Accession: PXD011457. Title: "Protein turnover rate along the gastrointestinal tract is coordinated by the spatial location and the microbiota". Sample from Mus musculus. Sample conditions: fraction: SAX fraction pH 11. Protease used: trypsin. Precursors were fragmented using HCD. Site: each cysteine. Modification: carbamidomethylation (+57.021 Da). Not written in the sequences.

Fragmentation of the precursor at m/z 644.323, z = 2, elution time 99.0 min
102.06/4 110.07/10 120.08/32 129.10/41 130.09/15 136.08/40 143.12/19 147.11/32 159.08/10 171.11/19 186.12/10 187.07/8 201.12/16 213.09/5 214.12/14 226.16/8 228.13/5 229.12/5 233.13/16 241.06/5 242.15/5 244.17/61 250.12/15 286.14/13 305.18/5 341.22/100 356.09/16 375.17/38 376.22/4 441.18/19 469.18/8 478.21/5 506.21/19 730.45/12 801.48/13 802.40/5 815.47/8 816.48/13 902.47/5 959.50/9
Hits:
- [+43.0058]-GLDPYNMLPPK | 0.75
- other | 0.25
Ions assigned: 147.11 = y(1); 244.17 = y(2); 341.22 = y(3); 959.50 = y(8); 214.12 = b(2); 129.10 = y(1)-H2O; 130.09 = y(1)-NH3; 226.16 = y(2)-H2O; 186.12 = a(2); 201.12 = int(LD-CO); 213.09 = int(DP); 229.12 = int(LD); 375.17 = int(PYN); 506.21 = int(PYNM); 136.08 = immonium Y